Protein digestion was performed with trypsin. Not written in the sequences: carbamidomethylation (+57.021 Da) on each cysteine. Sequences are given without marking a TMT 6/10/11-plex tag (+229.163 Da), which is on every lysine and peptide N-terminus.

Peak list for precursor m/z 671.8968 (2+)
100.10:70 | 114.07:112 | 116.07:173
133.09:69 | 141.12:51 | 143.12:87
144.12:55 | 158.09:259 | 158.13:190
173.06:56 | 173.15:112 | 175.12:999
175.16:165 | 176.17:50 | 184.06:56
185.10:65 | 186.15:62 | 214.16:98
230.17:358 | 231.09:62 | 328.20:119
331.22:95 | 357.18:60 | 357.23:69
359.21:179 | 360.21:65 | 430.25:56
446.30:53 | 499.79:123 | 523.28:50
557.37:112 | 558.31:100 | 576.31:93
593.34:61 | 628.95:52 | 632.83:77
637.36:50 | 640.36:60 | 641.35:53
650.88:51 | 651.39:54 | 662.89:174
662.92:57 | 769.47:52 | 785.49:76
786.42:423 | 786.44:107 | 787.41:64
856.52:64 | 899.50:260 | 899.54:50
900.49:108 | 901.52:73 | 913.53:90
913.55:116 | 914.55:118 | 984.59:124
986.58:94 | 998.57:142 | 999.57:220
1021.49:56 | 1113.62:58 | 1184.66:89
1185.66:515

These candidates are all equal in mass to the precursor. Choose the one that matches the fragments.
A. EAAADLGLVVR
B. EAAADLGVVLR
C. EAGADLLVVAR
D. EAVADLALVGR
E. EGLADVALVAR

C.

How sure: firm, 99%
Annotated peaks:
y1	175.12
y5	557.37
y7	785.49
y8	856.52
y9	913.55
y10	984.59
b1	359.21
b2	430.25
b4	558.31
b6	786.42
b7	899.50
b8	998.57
y1-NH3	158.09
y3-NH3	328.20
a1	331.22
parent-H2O 2+	662.89
int GADL	357.18
intact tag	230.17
y9 iso1	914.55